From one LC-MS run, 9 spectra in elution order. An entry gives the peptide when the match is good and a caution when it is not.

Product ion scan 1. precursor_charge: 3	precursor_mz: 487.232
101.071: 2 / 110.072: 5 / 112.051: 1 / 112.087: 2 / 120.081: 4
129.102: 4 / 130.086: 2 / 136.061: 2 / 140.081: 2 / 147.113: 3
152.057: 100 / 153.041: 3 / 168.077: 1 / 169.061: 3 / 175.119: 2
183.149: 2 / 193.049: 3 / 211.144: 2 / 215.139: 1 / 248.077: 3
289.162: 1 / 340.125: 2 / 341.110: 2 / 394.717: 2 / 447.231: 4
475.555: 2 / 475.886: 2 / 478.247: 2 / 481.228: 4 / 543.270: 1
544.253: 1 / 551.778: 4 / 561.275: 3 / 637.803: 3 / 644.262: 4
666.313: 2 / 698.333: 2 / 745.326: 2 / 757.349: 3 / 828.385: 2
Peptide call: QGGDFTRHNGTGGR
Confidence: firm
Taxon: Mus musculus | Order taken from the database: G3-D4, T6-R7, G10-T11
Fragment annotation:
110.072 imm H
120.081 imm F
551.778 y10(2+)
481.228 parent-H2O(3+)
447.231 y5
169.061 b2-NH3
561.275 y6
637.803 y12(2+)
175.119 y1
478.247 y9(2+)
666.313 y13(2+)
340.125 b4-H2O
698.333 y7
745.326 b7-NH3
112.087 imm R-NH3
101.071 a1
341.110 b4-NH3
289.162 y3
168.077 b2-H2O
544.253 y6-NH3

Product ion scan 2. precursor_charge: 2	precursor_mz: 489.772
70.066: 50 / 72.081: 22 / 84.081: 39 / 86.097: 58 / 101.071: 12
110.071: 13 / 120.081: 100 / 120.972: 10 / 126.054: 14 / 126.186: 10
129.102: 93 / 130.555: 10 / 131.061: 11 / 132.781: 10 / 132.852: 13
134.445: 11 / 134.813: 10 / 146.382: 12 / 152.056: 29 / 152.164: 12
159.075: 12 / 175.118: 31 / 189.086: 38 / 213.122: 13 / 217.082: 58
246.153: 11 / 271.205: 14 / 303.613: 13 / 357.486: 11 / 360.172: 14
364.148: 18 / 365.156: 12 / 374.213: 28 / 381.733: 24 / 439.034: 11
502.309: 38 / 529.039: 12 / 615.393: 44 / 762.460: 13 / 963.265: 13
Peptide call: SEFLKQAR
Confidence: firm
Taxon: Mus musculus | Order taken from the database: S1-E2
Fragment annotation:
120.081 imm F
86.097 imm L/I
217.082 b2
615.393 y5
84.081 imm K-NH3
502.309 y4
189.086 a2
175.118 y1
374.213 y3
381.733 y6(2+)
364.148 b3
762.460 y6
101.071 imm Q
246.153 y2

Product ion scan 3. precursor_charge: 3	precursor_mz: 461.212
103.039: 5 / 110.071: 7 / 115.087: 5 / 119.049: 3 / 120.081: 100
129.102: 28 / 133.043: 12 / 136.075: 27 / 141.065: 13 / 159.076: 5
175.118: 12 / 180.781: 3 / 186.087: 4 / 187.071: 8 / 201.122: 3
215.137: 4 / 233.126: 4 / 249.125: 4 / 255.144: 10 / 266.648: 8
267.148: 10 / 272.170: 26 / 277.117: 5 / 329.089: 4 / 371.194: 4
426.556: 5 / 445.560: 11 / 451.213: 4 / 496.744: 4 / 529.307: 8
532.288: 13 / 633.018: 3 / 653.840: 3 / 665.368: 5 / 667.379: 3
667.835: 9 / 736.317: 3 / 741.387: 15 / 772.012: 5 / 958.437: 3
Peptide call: FFEGC[+57.0215]PDKEPR
Confidence: firm
Taxon: Mus musculus | Order taken from the database: F1-E3, P6-D7, K8-E9
Fragment annotation:
120.081 imm F
272.170 y2
741.387 y6
175.118 y1
133.043 imm C(cam)
267.148 a2
255.144 y2-NH3
529.307 y4
187.071 int EG
277.117 int FE
159.076 int EG-CO
371.194 y6(2+)
451.213 y7(2+)
958.437 y8

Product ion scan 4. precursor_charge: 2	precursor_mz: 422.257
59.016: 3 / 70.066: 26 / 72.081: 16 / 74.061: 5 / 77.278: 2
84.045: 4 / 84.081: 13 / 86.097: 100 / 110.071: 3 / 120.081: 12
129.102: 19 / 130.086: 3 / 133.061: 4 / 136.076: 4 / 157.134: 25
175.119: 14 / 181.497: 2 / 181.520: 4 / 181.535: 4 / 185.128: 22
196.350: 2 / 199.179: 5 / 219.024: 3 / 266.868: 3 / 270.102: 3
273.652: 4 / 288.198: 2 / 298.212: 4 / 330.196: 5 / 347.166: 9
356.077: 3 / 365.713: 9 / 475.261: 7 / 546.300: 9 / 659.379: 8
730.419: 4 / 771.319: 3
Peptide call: LALAKGDR
Confidence: firm
Taxon: Mus musculus | Order taken from the database: G6-D7
Fragment annotation:
86.097 imm L/I
157.134 a2
185.128 b2
175.119 y1
84.081 imm K-NH3
347.166 y3
365.713 y7(2+)
546.300 y5
659.379 y6
475.261 y4
330.196 y6(2+)
298.212 b3
730.419 y7
273.652 y5(2+)

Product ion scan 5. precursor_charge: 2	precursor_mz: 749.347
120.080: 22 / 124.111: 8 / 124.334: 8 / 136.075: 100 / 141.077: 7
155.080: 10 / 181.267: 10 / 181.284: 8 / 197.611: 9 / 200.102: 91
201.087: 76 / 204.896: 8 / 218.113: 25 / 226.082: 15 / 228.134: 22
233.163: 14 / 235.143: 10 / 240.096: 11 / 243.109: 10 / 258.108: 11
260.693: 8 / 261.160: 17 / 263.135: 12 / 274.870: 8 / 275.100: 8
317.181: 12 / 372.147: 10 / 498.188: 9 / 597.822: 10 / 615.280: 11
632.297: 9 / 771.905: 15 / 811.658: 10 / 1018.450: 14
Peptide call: FLENQEQEYVQA
Confidence: good
Taxon: Mus musculus | Order taken from the database: F1-L2, E3-Q5, E6-E8, Q11-A12
Fragment annotation:
136.075 imm Y
200.102 y2-H2O
201.087 y2-NH3
218.113 y2
120.080 imm F
228.134 int VQ
261.160 b2
1018.450 b8
233.163 a2
317.181 y3
240.096 int QE-H2O
615.280 b5-NH3
258.108 int QE
243.109 int NQ
632.297 b5

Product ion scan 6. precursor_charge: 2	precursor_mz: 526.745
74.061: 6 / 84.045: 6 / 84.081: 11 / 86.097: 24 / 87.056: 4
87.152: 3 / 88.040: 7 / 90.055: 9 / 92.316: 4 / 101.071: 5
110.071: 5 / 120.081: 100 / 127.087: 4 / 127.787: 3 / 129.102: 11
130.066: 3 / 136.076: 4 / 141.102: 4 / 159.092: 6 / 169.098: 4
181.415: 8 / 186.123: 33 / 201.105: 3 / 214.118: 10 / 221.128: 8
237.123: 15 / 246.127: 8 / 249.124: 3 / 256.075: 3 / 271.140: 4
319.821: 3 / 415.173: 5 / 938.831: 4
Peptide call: NVGWNGSTFA
Confidence: tentative
Fragment annotation:
120.081 imm F
186.123 a2
237.123 y2
214.118 b2
90.055 y1
221.128 int TF-CO
74.061 imm T
159.092 imm W
415.173 int GWNG
271.140 b3
87.056 a1
249.124 int TF

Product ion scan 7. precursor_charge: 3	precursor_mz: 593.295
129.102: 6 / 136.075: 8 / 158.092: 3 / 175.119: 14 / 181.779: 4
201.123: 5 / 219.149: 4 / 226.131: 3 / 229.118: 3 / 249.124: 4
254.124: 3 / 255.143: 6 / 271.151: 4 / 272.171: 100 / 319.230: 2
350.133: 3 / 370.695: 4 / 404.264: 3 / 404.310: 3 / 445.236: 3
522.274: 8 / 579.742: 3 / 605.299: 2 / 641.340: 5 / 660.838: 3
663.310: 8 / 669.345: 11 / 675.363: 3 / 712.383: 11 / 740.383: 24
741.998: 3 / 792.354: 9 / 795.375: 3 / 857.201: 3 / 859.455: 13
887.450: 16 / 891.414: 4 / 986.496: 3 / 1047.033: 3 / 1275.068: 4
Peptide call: [+57.0215]-RGGPPFAFVEFEDPR
Confidence: fair
Fragment annotation:
272.171 y2
740.383 b7
887.450 b8
175.119 y1
859.455 a8
712.383 a7
669.345 b6
792.354 y6
663.310 y5
522.274 b5
255.143 y2-NH3
201.123 int VE-CO
271.151 b2
370.695 b7(2+)
891.414 y7
158.092 y1-NH3
229.118 int VE
254.124 b2-NH3

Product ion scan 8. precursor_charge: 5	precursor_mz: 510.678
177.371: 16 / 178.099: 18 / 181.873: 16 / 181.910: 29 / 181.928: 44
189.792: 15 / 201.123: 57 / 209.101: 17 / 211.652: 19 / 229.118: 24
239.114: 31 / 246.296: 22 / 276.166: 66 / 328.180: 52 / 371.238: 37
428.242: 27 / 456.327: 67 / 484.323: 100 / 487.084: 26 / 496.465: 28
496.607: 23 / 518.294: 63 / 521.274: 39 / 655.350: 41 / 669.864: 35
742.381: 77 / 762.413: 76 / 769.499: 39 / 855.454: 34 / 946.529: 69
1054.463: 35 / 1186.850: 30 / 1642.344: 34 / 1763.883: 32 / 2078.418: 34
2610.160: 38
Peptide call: RLTLYDIAHTPGVAADLSHIETR
Confidence: firm
Taxon: Mus musculus | Order taken from the database: R1-T3, Y5-D6, I7-A8, H9-G12, V13-A14, A15-D16, I20-E21, T22-R23
Fragment annotation:
484.323 b4
742.381 y6
762.413 b6
946.529 b8
456.327 a4
276.166 y2
518.294 y4
201.123 int LS
328.180 y5(2+)
655.350 y5
521.274 y9(2+)
371.238 b3
669.864 b12(2+)
855.454 y7
239.114 int HT
428.242 y7(2+)
229.118 int DI
209.101 int AH

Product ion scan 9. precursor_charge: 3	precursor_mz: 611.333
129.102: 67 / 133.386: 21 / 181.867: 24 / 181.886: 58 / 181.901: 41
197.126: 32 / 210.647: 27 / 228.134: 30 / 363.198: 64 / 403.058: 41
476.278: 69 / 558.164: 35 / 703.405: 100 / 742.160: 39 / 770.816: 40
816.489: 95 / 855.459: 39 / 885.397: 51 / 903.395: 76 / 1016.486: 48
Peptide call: KGLGTDEDSILNLLTSR
Confidence: good
Taxon: Mus musculus | Order taken from the database: K1-S9, N12-L13, T15-R17
Fragment annotation:
703.405 y6
816.489 y7
903.395 b9
476.278 y4
363.198 y3
885.397 b9-H2O
1016.486 b10
228.134 int LN

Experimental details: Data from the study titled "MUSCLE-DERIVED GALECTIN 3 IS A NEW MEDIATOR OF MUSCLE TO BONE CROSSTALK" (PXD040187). The sample originates from Mus musculus. Cell proteins acetone-precipitated, dissolved in urea, trypsin-digested, reduced with DTT, alkylated with IAA, C18 cleanup; C18 Hypersil Gold 90 min gradient; Q Exactive DDA top7, CID with ion-trap fragment spectra; spectral counting. Digest: trypsin. Acquired on Q Exactive.